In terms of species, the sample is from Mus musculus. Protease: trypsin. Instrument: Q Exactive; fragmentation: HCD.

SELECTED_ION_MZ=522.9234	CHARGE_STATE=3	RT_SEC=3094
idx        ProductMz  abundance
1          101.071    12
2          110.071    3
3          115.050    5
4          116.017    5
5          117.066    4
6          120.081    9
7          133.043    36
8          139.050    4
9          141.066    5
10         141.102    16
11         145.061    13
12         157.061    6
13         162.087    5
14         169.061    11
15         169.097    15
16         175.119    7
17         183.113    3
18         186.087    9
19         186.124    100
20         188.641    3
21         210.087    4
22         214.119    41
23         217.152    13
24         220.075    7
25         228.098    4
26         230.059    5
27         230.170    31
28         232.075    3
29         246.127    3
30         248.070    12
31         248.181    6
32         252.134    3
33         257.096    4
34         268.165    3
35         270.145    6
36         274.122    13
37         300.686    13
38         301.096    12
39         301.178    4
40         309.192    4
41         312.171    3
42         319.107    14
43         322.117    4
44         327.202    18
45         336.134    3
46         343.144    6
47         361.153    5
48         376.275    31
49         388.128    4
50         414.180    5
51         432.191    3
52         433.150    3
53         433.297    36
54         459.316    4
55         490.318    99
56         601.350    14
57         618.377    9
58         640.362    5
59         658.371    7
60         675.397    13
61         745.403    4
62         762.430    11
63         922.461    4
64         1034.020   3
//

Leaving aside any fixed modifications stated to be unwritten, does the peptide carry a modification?
Yes, carbamidomethylation on C4, carbamidomethylation on C7 and a TMT 6/10/11-plex tag on K13.

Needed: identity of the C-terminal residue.
That is lysine (K).

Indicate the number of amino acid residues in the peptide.
Its length is 13 residues.

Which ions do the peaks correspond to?
y1 at 376.275, y1++ at 188.641, y2 at 433.297, y2++ at 217.152, y3 at 490.318, y4 at 618.377, y5 at 675.397, y6 at 762.430, y7 at 922.461, b2 at 214.119, b3 at 327.202, y4-NH3 at 601.350, y4-NH3++ at 301.178, y5-NH3 at 658.371, y6-NH3 at 745.403, b3-H2O at 309.192, a2 at 186.124, internal GG at 115.050, internal SG-CO at 117.066, internal SG at 145.061, internal GQ at 186.087, internal C[Carbamidomethyl]S-CO at 220.075, internal C[Carbamidomethyl]S-H2O at 230.059, internal AC[Carbamidomethyl] at 232.075, internal LC[Carbamidomethyl]-CO at 246.127, internal C[Carbamidomethyl]S at 248.070, internal LC[Carbamidomethyl] at 274.122, internal C[Carbamidomethyl]SA-H2O at 301.096, internal C[Carbamidomethyl]SA at 319.107, internal LC[Carbamidomethyl]S-H2O at 343.144, internal LC[Carbamidomethyl]S at 361.153, internal LC[Carbamidomethyl]SA at 432.191, internal C[Carbamidomethyl]SGQ at 433.150, Q immonium at 101.071, C(cam) immonium at 133.043, cleaved tag at 230.170

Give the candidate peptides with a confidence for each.
NVLC[Carbamidomethyl]SAC[Carbamidomethyl]SGQGGK[TMT6plex] (confidence 0.99)

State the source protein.
DnaJ homolog subfamily A member 2 (Dnaja2, Q9QYJ0), residues 140 to 152.

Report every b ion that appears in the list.
b2 and b3.

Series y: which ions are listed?
y1, y2, y3, y4, y5, y6 and y7.

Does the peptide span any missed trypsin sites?
There are none.